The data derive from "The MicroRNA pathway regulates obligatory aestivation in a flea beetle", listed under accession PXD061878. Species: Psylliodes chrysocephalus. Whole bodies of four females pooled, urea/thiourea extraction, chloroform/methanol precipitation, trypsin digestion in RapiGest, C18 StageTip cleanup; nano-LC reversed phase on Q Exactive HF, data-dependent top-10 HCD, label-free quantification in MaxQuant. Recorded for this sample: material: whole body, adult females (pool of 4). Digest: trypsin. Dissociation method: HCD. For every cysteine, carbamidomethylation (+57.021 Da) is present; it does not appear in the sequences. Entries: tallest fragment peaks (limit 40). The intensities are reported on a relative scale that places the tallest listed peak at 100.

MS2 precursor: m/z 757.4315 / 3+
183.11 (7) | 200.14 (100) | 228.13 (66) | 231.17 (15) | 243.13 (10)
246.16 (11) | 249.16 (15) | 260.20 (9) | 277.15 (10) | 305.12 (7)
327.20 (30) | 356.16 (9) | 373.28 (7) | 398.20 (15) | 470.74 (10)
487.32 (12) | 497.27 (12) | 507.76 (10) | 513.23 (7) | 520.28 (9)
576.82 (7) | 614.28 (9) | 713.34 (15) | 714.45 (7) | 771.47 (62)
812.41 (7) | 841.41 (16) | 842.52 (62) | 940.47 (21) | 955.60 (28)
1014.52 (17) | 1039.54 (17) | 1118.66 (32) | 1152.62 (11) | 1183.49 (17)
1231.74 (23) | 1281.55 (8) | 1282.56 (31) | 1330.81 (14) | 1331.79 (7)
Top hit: NIVTDPSNVVLYLAGNLNLLK (firm)
PTMs: none
Formula: C103H172N26O31
Theoretical neutral mass: 2269.2682 Da
Precursor error: +2.0 ppm
Bond coverage: 13 of 20
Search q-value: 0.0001
From protein: Peptidase M16C associated domain-containing protein (PSYICH_LOCUS8755, A0A9P0CYU9)
Location: 745-765
Explained peaks: 200.14 a2+ | 228.13 b2+ | 249.16 internal-LY-CO | 260.20 y2+ | 277.15 internal-LY | 327.20 b3+ | 373.28 y3+ | 398.20 internal-PSNV | 487.32 y4+ | 497.27 internal-PSNVV | 714.45 y6+ | 771.47 y7+ | 841.41 b8+ | 842.52 y8+ | 940.47 b9+ | 955.60 y9+ | 1039.54 b10+ | 1118.66 y10+ | 1152.62 b11+ | 1231.74 y11+ | 1330.81 y12+